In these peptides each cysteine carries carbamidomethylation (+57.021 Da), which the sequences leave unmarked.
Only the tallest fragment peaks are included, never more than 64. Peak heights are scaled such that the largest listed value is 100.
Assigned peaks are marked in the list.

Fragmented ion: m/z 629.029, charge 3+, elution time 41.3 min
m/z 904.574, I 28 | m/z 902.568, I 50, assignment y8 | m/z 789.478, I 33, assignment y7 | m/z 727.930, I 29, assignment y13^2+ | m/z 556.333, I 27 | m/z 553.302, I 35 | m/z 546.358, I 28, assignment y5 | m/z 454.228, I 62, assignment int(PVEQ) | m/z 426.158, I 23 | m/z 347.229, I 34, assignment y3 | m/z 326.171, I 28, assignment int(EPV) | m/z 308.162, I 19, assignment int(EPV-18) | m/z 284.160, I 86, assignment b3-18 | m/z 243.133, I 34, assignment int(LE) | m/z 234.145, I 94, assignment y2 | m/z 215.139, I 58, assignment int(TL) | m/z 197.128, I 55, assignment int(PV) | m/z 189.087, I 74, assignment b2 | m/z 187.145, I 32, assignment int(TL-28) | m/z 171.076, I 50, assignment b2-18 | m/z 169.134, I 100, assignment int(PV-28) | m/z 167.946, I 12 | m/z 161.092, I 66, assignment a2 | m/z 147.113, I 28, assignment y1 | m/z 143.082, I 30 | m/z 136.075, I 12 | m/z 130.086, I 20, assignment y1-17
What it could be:
1) STLEPVEQVLKDAKISK (confidence 99%)
PTMs: none; Chemical formula: C83H145N21O28; Theoretical neutral mass: 1884.0568 Da; Backbone bonds with an ion: 8 of 16; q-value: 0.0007

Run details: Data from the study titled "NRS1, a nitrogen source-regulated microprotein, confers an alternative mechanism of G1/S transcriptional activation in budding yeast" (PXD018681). The analysed material came from Saccharomyces cerevisiae. The study characterizes NRS1 (YLR053c), a nitrogen-regulated microprotein that activates G1/S transcription in budding yeast. Anti-MYC immunoprecipitation followed by mass spectrometry compared an endogenously tagged Nrs1-13MYC strain with an untagged control strain to identify Nrs1 interaction partners. Freezer-mill lysis, anti-MYC immunoprecipitation on protein G Sepharose, SDS-PAGE whole-lane excision, in-gel trypsin digestion; C18 nanoLC (56-min gradient) on Q Exactive HF, top-15 data-dependent HCD. The sample: strain: S288C (BY4741); material: cells; extract: anti-MYC immunoprecipitate. Proteins were proteolysed with trypsin. MS used: Q Exactive HF.